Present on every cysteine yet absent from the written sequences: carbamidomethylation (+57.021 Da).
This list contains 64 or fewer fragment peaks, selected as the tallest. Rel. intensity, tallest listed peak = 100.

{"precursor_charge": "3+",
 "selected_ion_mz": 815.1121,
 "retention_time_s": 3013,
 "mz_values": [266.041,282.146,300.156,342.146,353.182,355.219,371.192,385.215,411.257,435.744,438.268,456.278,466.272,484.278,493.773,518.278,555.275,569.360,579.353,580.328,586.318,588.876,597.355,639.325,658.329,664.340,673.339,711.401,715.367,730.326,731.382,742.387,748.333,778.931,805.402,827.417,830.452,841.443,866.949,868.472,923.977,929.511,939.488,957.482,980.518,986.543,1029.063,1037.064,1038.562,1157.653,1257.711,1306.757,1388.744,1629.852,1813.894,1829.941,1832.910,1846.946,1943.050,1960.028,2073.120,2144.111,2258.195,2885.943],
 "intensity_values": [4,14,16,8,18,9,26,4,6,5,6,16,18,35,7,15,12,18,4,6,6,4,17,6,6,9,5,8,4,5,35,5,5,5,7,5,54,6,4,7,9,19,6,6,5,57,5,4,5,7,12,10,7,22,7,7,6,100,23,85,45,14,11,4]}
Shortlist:
- EGLALINGTSVMTGIGVVNVYHAK (0.99)
Molecular formula: C108H179N29O33S | Theoretical neutral mass: 2442.2941 Da | Residues whose order the peaks leave open: G2-L3, G8-V11, T13-I15, N19-V20, Y21-K24
Matched peaks: 282.146 b3-H2O | 300.156 b3 | 353.182 b4-H2O | 371.192 b4 | 456.278 a5 | 466.272 b5-H2O | 484.278 b5 | 493.773 y9 2+ | 518.278 y4 | 579.353 b6-H2O | 597.355 b6 | 711.401 b7 | 731.382 y6 | 830.452 y7 | 866.949 y17 2+ | 923.977 y18 2+ | 929.511 y8 | 939.488 b10-NH3 | 980.518 y19 2+ | 986.543 y9 | 1037.064 y20 2+ | 1038.562 b11-NH3 | 1157.653 y23 2+ | 1257.711 y12 | 1388.744 y13 | 1829.941 y18-NH3 | 1846.946 y18 | 1960.028 y19 | 2073.120 y20

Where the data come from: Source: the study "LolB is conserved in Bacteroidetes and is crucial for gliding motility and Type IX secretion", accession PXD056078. In terms of species, the sample is from Flavobacterium johnsoniae. The digesting enzyme was trypsin. Instrument: timsTOF Pro.